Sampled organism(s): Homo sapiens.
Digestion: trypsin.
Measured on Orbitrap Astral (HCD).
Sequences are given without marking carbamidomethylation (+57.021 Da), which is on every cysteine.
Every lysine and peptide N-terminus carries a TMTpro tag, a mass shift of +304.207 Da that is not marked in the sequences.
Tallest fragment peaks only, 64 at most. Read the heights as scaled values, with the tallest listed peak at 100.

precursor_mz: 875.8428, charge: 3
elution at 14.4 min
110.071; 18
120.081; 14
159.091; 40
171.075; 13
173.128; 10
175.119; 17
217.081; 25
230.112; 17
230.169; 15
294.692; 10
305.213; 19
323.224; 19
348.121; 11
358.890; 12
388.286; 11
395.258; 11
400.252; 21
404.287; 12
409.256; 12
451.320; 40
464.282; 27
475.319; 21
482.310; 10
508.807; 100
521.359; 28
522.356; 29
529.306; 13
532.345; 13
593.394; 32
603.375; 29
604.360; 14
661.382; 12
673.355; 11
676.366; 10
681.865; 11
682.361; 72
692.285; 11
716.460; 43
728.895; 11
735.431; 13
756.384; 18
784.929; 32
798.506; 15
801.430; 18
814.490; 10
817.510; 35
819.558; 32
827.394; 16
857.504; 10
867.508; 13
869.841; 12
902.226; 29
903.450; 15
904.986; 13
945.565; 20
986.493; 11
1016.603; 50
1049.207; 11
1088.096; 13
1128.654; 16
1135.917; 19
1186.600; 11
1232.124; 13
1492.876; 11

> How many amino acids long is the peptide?
Peptide length = 20 residues.

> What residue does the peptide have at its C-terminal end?
Lysine, K.

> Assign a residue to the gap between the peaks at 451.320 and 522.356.
The peaks are 71.036 apart, matching alanine (A) with residue mass 71.037.

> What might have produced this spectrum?
AVQLTQAMDTSTVGVLLAAK (secure, 99%)

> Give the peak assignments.
b7 = 1016.603, b4 = 716.460, y1 = 451.320, b5 = 817.510, y3 = 593.394, y5 = 819.558, y2 = 522.356, b3 = 603.375, b2 = 475.319, b6 = 945.565, cleaved tag = 305.213, precursor-H2O^3 = 869.841, internal MDT = 348.121